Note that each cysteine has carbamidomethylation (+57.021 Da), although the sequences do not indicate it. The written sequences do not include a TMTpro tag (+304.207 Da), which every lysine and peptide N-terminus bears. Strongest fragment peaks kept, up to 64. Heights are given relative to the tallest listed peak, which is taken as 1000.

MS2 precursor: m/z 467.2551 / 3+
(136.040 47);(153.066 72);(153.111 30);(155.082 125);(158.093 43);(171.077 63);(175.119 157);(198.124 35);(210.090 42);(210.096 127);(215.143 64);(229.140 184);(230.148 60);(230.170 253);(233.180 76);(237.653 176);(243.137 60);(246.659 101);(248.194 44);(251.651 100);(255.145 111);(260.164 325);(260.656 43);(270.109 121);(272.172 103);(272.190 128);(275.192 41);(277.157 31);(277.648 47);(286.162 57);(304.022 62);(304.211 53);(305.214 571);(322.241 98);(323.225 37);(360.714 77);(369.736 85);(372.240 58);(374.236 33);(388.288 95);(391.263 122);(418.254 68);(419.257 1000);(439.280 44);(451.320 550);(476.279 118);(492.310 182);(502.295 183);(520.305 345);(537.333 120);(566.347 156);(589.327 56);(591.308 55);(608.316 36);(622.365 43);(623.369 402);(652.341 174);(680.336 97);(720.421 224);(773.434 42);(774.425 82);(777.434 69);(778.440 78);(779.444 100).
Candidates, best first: {"NTCPGDK": "99%"}
Molecular formula: C46[13C]14H100N12[15N]4O19S | Monoisotopic mass: 1398.7422 Da | Error: +0.9 ppm | Cleavages seen: 6 of 6 | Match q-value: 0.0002 | Protein: Serine hydroxymethyltransferase (Shmt1, Q6TXG7) | Taxon: Rattus norvegicus | Order taken from the database: none
Ion assignments: internal PG (155.082) | internal PGD (270.109) | whole tag (305.214) | y4++ (360.714) | a1 (391.263) | b1 (419.257) | y1 (451.320) | a2 (492.310) | b2-H2O (502.295) | b2 (520.305) | y2 (566.347) | y3 (623.369) | a3 (652.341) | b3 (680.336) | y4 (720.421)

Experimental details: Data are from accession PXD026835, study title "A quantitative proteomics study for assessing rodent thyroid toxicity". The sample analysed here came from Rattus norvegicus. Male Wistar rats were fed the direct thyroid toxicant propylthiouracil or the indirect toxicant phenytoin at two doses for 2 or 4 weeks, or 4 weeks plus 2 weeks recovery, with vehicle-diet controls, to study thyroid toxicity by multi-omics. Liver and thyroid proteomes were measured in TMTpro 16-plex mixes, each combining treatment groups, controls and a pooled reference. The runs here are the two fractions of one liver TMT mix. Sample conditions: strain: Wistar (RjHan:WI), male; material: liver; fraction: 1. Digestion was done with trypsin. The instrument in this experiment was Q Exactive HF; ions were fragmented by HCD.